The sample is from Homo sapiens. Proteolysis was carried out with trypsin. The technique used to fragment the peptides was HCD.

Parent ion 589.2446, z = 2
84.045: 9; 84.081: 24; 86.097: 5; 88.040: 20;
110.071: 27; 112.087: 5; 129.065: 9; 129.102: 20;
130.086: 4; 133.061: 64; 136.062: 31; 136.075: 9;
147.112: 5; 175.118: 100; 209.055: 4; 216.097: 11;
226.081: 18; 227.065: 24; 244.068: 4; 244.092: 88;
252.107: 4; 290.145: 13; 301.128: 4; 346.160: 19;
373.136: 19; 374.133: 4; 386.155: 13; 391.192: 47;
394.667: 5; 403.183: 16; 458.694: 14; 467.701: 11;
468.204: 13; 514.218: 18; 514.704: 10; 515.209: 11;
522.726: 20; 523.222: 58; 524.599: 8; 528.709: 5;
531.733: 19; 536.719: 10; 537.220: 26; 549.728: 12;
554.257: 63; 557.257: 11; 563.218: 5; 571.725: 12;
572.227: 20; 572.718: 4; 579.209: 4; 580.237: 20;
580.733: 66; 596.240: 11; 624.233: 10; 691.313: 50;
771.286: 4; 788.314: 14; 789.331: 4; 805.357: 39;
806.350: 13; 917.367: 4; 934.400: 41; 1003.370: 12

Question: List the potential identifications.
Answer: DQENHYTDR (0.99)

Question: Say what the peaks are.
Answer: immonium E-18 84.05, a1 88.04, immonium H 110.07, immonium R-17 112.09, immonium Y 136.08, y1 175.12, a2 216.10, b2-18 226.08, b2-17 227.07, b2 244.09, internal-NH 252.11, y2 290.15, internal-HY 301.13, y5^2+ 346.16, b3 373.14, y3 391.19, y6-17^2+ 394.67, y6^2+ 403.18, y7-18^2+ 458.69, y7^2+ 467.70, y7^2+ isotope 468.20, y8-18^2+ 522.73, y8-17^2+ 523.22, y8^2+ 531.73, y4 554.26, parent-18^2+ 580.24, parent-17^2+ 580.73, a5 596.24, b5 624.23, y5 691.31, y6 805.36, y7-17 917.37, y7 934.40, b8 1003.37